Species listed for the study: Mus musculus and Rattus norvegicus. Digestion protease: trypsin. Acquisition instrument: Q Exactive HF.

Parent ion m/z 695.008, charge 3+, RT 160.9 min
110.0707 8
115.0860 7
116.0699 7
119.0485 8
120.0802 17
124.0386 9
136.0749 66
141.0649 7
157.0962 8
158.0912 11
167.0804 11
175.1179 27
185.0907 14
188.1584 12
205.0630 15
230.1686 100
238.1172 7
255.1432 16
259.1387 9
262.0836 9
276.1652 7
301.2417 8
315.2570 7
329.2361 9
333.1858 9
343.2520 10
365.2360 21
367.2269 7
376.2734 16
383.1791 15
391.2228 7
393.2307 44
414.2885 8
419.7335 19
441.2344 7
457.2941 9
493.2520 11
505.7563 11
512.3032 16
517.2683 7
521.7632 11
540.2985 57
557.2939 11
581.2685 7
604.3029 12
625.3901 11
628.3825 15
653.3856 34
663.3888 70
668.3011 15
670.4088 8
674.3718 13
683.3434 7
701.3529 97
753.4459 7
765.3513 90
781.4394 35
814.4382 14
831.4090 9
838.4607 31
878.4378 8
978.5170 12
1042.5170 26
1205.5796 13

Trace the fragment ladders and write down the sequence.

A precursor at m/z 695.008 with charge 3+ means a neutral mass of 2082.002 Da.

We read the y series from the C-terminus, starting from water plus a proton (19.018):
y1 175.1179: +156.1001 = R
y2 276.1652: +101.0473 = T
y ion 581.2685: +305.1033 = tentatively C(+45.99) + R, order unknown
y ion 668.3011: +87.0326 = S
y ion 765.3513: +97.0502 = P
y ion 878.4378: +113.0865 = L/I
What remains between the final y ion and the whole peptide (MH+)? 1204.57 = residues left unassigned

Start at 1.007 (a proton) and follow the b series from the N-terminus:
b1 393.2307: +392.2234 = Y with the terminal +229.16
b2 540.2985: +147.0678 = F
b3 653.3856: +113.0871 = L/I
b4 781.4394: +128.0538 = Q
b5 838.4607: +57.0213 = G
b7 1042.5170: +204.0563 = tentatively G + M(+15.99), order unknown
b8 1205.5796: +163.0626 = Y

What the steps support is [TMT6plex]-YFLQG{204.0563}YLPS{305.1033}TR; they leave the rest open. Mass does not tell L from I, so L stands for either.

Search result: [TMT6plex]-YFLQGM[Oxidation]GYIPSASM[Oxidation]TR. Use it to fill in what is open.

M[Oxidation]G weighs 204.057, for the gap of 204.0563.
ASM[Oxidation] weighs 305.105, for the gap of 305.1033.
Calculated mass 2082.012 Da; observed 2082.002 Da.

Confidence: secure
Peaks accounted for:
120.0802 immonium F
136.0749 immonium Y
157.0962 internal-PS-CO
158.0912 y1-NH3
167.0804 internal-PS-H2O
175.1179 y1
185.0907 internal-PS
205.0630 internal-GM[Oxidation]
230.1686 cleaved tag
259.1387 y2-NH3
262.0836 internal-GM[Oxidation]G
276.1652 y2
365.2360 a1
383.1791 y7 2+
393.2307 b1
512.3032 a2
517.2683 y5-CH4SO
540.2985 b2
581.2685 y5
604.3029 y6-CH4SO
625.3901 a3
653.3856 b3
668.3011 y6
701.3529 y7-CH4SO
753.4459 a4
765.3513 y7
781.4394 b4
814.4382 y8-CH4SO
838.4607 b5
878.4378 y8
978.5170 b7-CH4SO
1042.5170 b7
1205.5796 b8